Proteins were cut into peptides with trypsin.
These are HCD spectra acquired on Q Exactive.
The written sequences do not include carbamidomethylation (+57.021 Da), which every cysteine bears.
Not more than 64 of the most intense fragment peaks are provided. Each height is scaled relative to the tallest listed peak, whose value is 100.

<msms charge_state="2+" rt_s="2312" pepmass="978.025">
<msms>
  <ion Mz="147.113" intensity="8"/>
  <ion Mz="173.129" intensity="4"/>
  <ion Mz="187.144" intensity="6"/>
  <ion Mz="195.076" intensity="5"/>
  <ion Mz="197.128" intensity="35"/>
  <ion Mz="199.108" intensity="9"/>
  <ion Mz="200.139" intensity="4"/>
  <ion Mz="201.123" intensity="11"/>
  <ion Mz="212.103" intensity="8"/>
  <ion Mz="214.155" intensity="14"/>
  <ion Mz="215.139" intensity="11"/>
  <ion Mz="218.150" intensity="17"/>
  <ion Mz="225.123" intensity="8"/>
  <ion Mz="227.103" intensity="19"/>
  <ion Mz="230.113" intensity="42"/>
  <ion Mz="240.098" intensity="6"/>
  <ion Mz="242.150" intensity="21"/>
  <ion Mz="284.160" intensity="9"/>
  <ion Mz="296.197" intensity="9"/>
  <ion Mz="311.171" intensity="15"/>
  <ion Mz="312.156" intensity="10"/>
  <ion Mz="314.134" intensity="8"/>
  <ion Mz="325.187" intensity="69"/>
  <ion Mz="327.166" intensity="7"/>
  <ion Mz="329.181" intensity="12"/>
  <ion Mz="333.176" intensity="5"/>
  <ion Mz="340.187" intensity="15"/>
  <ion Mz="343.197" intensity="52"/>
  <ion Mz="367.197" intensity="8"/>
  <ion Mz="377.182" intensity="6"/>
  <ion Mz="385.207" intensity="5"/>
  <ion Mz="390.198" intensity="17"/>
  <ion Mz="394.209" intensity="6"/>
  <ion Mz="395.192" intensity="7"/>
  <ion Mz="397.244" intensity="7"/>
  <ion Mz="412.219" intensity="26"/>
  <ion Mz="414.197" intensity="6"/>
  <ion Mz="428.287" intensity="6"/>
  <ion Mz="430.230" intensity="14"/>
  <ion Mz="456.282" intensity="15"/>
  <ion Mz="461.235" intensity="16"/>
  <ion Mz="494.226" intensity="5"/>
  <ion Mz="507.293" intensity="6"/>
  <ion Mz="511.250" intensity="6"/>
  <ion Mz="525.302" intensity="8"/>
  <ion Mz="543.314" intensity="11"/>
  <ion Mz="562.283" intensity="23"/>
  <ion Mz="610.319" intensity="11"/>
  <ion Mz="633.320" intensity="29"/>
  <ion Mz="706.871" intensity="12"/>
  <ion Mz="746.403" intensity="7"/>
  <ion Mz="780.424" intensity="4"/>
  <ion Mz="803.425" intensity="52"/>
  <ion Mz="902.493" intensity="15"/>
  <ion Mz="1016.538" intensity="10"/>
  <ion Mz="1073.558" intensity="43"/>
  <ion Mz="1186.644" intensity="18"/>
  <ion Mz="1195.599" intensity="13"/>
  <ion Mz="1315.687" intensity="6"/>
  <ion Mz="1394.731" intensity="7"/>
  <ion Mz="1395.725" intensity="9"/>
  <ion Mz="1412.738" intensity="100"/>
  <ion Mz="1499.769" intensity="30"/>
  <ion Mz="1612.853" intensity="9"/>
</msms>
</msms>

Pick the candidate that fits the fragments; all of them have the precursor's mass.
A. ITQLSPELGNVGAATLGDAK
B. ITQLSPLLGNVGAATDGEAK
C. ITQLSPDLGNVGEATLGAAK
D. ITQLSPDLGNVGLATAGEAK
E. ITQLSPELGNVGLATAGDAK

E
Looking at matched b and y ions, we get 19 for A, 11 for B, 12 for C, 11 for D and 22 for E.

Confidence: very high
Identified fragments: 147.113 -> y1+, 187.144 -> a2+, 197.128 -> b2-H2O+, 199.108 -> PE-CO internal, 200.139 -> y2-H2O+, 201.123 -> y2-NH3+, 212.103 -> TQ-H2O internal, 214.155 -> QL-CO internal, 215.139 -> b2+, 218.150 -> y2+, 227.103 -> PE internal, 230.113 -> TQ internal, 242.150 -> QL internal, 311.171 -> QLS-H2O internal, 314.134 -> SPE internal, 325.187 -> b3-H2O+, 329.181 -> QLS internal, 333.176 -> y3+, 340.187 -> PEL internal, 343.197 -> b3+, 390.198 -> y4+, 414.197 -> ELGN internal, 428.287 -> a4+, 430.230 -> TQLS internal, 456.282 -> b4+, 461.235 -> y5+, 511.250 -> PELGN internal, 525.302 -> b5-H2O+, 543.314 -> b5+, 562.283 -> y6+, 610.319 -> PELGNV internal, 633.320 -> y7+, 706.871 -> y15++, 746.403 -> y8+, 803.425 -> y9+, 902.493 -> y10+, 1016.538 -> y11+, 1073.558 -> y12+, 1186.644 -> y13+, 1315.687 -> y14+, 1394.731 -> y15-H2O+, 1395.725 -> y15-H2O+ isotope, 1412.738 -> y15+, 1499.769 -> y16+, 1612.853 -> y17+